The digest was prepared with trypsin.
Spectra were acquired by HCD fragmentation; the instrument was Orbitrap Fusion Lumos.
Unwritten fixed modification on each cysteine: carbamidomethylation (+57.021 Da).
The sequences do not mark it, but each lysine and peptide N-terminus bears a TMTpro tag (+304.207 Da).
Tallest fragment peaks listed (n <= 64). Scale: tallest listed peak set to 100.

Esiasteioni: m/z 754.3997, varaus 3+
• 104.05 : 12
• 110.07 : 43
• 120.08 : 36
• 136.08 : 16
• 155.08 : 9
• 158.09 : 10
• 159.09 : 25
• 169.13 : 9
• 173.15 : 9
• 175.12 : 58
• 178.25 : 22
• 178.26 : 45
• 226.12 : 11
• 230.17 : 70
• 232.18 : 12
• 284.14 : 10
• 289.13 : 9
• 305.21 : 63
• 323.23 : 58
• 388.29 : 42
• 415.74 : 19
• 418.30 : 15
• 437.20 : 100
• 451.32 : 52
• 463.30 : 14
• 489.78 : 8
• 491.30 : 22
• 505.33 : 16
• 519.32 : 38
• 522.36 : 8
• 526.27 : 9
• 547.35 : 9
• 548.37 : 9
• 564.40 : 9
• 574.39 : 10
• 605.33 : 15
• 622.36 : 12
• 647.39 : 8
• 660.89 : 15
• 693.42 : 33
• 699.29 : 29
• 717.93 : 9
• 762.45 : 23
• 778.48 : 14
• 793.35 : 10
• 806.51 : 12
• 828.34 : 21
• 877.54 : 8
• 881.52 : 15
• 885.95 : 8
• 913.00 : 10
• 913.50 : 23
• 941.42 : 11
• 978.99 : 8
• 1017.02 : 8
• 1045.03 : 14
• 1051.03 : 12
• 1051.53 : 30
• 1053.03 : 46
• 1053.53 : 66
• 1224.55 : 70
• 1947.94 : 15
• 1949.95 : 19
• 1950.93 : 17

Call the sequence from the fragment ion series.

The precursor's neutral mass is 2260.177 Da, given m/z 754.3997 and charge 3+.

Beginning at water plus a proton (19.018), read the y ions from the C-terminus:
y1 175.12: +156.10 = R
y3 437.20: +262.08 = a mass that would fit D + F, or D + M(+15.99), or M + M
y5 699.29: +262.09 = a mass that would fit D + F, or M + M
y6 828.34: +129.05 = E
y7 941.42: +113.08 = L/I
y9 1224.55: +283.13 = a mass that would fit P + W
From the last y ion to the whole peptide (MH+): 1036.63 = residues left unassigned

b series, read from the N-terminus, beginning at a proton (1.007):
b1 491.30: +490.29 = W with the terminal +304.21
b2 605.33: +114.03 = N

The complement of y 1224.55 lies 432.31 from b 605.33: K(+304.21)

The steps fix WNK(283.13 Da)LE(262.09 Da)(262.08 Da)R, where a mass stands for residues that they leave open. Each L may be isoleucine.

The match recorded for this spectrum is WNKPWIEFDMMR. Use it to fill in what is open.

283.13: PW, 283.132 by calculation
262.09: FD, 262.095 by calculation
262.08: MM, 262.081 by calculation
The whole peptide comes to 2260.178 Da, against 2260.177 measured.

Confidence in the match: near certain
Ions assigned:
y1+	175.12
y3+	437.20
y5+	699.29
y6+	828.34
y7+	941.42
y9+	1224.55
y11++	885.95
b1+	491.30
b2+	605.33
b3++	519.32
b5++	660.89
b9++	913.00
y1-NH3+	158.09
y2-NH3+	289.13
a1+	463.30
internal PWIE	526.27
immonium M	104.05
immonium F	120.08
immonium W	159.09
cleaved tag	305.21